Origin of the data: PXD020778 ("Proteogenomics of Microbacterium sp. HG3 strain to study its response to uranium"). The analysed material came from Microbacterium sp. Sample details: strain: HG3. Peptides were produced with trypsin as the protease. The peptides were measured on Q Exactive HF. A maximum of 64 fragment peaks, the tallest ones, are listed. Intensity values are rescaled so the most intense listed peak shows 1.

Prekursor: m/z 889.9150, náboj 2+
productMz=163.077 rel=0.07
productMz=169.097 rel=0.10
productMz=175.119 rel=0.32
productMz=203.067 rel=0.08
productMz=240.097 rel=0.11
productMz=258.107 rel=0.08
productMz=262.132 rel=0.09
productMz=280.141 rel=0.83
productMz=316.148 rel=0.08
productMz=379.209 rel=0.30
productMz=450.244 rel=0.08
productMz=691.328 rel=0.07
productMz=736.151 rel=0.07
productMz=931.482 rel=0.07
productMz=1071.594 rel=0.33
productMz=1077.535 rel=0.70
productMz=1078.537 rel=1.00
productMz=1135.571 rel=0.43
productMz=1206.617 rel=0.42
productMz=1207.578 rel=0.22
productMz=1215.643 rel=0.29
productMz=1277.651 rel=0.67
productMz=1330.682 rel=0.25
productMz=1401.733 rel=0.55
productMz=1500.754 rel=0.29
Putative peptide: SDLEQEPSSAAGLFGDR
Estimated confidence: fairly confident
Other candidates: none found
Molecular formula: C74H115N21O30
Monoisotopic mass: 1777.8119 Da
Error: +2.0 ppm
Bond coverage: 4 of 16
Precursor neutral mass: 1777.815 Da
Residues whose order the peaks leave open: S1-D2, E4-E6, P7-D16
Labelled peaks: [(175.119, "y1+"), (1077.535, "y11+"), (203.067, "b2+"), (316.148, "b3+")]
Looks chimeric with: AAHVADGSPLAVLNASMR (2+), giving b3+ 280.141, b4+ 379.209, b5+ 450.244, y10+ 1071.594, y13+ 1330.682